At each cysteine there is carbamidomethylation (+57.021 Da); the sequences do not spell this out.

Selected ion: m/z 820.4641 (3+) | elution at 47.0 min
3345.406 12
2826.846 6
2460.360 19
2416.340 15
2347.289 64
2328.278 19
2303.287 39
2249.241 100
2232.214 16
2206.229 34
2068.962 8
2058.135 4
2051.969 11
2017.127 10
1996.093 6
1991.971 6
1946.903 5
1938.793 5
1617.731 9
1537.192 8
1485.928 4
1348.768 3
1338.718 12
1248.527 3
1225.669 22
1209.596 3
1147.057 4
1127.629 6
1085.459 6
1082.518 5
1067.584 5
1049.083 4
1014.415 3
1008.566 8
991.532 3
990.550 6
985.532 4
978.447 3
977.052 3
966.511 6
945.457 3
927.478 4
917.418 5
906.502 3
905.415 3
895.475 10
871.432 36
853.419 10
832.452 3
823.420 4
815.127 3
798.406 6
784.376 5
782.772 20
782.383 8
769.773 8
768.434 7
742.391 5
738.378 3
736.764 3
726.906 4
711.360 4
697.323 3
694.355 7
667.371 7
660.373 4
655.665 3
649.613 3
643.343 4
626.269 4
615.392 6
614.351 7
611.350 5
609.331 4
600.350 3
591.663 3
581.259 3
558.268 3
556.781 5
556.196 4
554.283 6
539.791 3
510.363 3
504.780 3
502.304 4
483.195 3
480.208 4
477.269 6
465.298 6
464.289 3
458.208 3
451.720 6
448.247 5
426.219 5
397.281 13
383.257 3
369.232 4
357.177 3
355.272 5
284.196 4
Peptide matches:
1. (+43.01)-IPPGVFSKLENLLLLDLQHNR, probability 55%
2. IPPGVFSK(+43.01)LENLLLLDLQHNR, probability 30%
Species: Homo sapiens
Precursor neutral mass: 2458.370 Da
Peak identities (best match):
357.177 int LEN
426.219 y3
448.247 y7^2
504.780 y8^2
554.283 y4
667.371 y5
768.434 y20^3
782.383 y6
895.475 y7
977.052 y16^2
990.550 y8-18
991.532 y8-17
1008.566 y8
1225.669 b11
1338.718 b12
1348.768 y11
2017.127 b18-17
2206.229 y19
2303.287 y20

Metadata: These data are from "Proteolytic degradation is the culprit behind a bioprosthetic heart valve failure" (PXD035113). The sample was obtained from Homo sapiens. Peptides were produced with trypsin as the protease. MS instrument: maXis.